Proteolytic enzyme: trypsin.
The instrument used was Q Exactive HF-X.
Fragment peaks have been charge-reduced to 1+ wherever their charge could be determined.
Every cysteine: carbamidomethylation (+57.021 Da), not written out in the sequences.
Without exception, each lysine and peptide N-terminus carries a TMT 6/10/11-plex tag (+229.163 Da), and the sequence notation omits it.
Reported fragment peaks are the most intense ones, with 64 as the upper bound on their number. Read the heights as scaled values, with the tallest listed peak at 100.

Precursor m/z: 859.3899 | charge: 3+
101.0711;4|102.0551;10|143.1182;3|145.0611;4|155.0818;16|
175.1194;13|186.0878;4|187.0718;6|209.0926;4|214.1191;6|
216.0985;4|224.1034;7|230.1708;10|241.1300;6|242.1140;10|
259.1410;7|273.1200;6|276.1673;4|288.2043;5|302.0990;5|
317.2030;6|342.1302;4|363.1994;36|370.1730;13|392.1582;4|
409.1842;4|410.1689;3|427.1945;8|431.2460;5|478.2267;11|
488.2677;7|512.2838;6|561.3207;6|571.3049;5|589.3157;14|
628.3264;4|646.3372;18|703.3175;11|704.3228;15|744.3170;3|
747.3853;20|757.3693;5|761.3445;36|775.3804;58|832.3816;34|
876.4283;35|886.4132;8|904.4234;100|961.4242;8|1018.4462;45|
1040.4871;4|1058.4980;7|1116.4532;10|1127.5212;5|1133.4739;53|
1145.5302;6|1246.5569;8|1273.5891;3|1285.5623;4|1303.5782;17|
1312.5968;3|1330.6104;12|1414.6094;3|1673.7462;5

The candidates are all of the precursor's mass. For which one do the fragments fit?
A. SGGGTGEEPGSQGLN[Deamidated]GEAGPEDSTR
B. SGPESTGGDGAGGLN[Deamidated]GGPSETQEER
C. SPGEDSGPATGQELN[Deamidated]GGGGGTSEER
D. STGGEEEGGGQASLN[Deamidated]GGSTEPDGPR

Option A, SGGGTGEEPGSQGLN[Deamidated]GEAGPEDSTR. Matching b and y ions: 23 for A, 3 for B, 2 for C and 2 for D.

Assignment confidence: near certain, 99%
Interpreted peaks:
175.1194	y1+ +R
276.1673	y2+ +T
363.1994	y3+ +S
478.2267	y4+ +D
704.3228	y6+ +PE
761.3445	y7+ +G
832.3816	y8+ +A
961.4242	y9+ +E
1018.4462	y10+ +G
1133.4739	y11+ +N[Deamidated]
1246.5569	y12+ +L
1303.5782	y13+ +G
317.2030	b1+ +S
431.2460	b3+ +GG
488.2677	b4+ +G
589.3157	b5+ +T
646.3372	b6+ +G
775.3804	b7+ +E
904.4234	b8+ +E
1058.4980	b10+ +PG
1145.5302	b11+ +S
1273.5891	b12+ +Q
1330.6104	b13+ +G
259.1410	y2-NH3+
744.3170	y7-NH3+
1116.4532	y11-NH3+
1285.5623	y13-H2O+
1414.6094	y14-NH3+
571.3049	b5-H2O+
628.3264	b6-H2O+
757.3693	b7-H2O+
886.4132	b8-H2O+
1040.4871	b10-H2O+
1127.5212	b11-H2O+
1312.5968	b13-H2O+
561.3207	a5+
747.3853	a7+
876.4283	a8+
145.0611	internal GS
155.0818	internal PG
186.0878	internal QG
187.0718	internal GE
216.0985	internal SQ
224.1034	internal PGS-H2O
242.1140	internal PGS
273.1200	internal GSQ
302.0990	internal N[Deamidated]GE
342.1302	internal PED
370.1730	internal PGSQ
427.1945	internal PGSQG
101.0711	imm(Q)
102.0551	imm(E)
230.1708	whole tag